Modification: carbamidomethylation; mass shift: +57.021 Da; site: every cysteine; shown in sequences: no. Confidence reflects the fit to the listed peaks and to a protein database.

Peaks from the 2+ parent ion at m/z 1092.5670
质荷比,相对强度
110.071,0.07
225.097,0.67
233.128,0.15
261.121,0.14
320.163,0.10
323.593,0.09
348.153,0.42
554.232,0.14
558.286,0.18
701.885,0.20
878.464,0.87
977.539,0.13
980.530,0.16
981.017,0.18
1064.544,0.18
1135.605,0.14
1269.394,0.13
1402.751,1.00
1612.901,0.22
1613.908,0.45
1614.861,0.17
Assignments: 1402.751 -> y14, 878.464 -> y8, 225.097 -> b2, 348.153 -> int PYS, 1612.901 -> y16, 701.885 -> y14^2, 980.530 -> y19^2, 233.128 -> int PY-CO, 1135.605 -> y11, 261.121 -> int PY, 554.232 -> b5-H2O, 977.539 -> y9, 110.071 -> immonium H
Peptide matches: {"SHPYSPLPGLASVPGHMALPR": "90%"}
Modifications: none; Formula: C99H154N28O26S; Intensity explained: 74%; Protein: Fos-related antigen 2 (FOSL2, P15408); Protein positions: 79-99; Species: Homo sapiens; Observed mass: 2183.119 Da; Order taken from the database: S1-H2, P3-S5, P6-L7, P8-L10, A11-S12, P14-R21

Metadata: Taxonomy: Homo sapiens. Cleaved with trypsin. The method of fragmentation was HCD.